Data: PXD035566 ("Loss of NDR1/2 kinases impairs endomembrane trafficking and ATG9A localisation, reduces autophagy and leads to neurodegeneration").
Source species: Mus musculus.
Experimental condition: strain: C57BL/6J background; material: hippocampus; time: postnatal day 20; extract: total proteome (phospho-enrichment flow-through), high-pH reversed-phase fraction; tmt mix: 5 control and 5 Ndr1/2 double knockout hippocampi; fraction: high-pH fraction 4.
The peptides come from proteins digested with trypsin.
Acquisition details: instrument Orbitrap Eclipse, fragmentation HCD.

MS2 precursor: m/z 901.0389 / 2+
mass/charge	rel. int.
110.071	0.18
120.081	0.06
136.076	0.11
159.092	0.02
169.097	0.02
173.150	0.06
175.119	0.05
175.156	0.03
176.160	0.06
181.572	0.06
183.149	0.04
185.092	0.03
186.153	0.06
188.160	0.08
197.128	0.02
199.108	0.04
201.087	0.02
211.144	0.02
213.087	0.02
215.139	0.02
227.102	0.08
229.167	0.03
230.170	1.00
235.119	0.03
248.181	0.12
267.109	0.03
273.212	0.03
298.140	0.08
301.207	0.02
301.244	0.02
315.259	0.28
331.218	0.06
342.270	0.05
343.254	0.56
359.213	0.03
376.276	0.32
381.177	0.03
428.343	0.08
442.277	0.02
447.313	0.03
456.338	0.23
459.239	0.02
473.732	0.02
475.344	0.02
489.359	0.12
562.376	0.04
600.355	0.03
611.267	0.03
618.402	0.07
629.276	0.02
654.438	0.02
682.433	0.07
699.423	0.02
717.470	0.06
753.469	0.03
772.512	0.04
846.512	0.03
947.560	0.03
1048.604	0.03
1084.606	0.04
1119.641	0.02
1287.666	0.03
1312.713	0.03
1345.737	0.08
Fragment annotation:
* 376.276 = y(1) +K(tmt)
* 489.359 = y(2) +I
* 618.402 = y(3) +E
* 717.470 = y(4) +V
* 846.512 = y(5) +E
* 947.560 = y(6) +T
* 1048.604 = y(7) +T
* 1119.641 = y(8) +A
* 1345.737 = y(10) +PE
* 343.254 = b(1) +(tmt)-L
* 456.338 = b(2) +L
* 682.433 = b(4) +PE
* 753.469 = b(5) +A
* 1084.606 = b(8) +TTE
* 1312.713 = b(10) +VE
* 315.259 = a(1)
* 428.343 = a(2)
* 654.438 = a(4)
* 183.149 = internal-LP-CO
* 199.108 = internal-PE-CO
* 201.087 = internal-EA
* 211.144 = internal-LP
* 227.102 = internal-PE
* 298.140 = internal-PEA
* 629.276 = internal-PEATTE
* 230.170 = whole tag
What it could be: {"(tmt)-LLPEATTEVEIK(tmt)": 0.99}
PTMs: a TMT 6/10/11-plex tag on the N-terminus and a TMT 6/10/11-plex tag on K12
Theoretical neutral mass: 1800.0650 Da
Mass error: -1.0 ppm
Backbone bonds with an ion: 10 of 11
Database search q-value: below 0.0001
Protein: Sodium channel protein type 8 subunit alpha (Scn8a, Q9WTU3)
Location: 661-672
Species: Mus musculus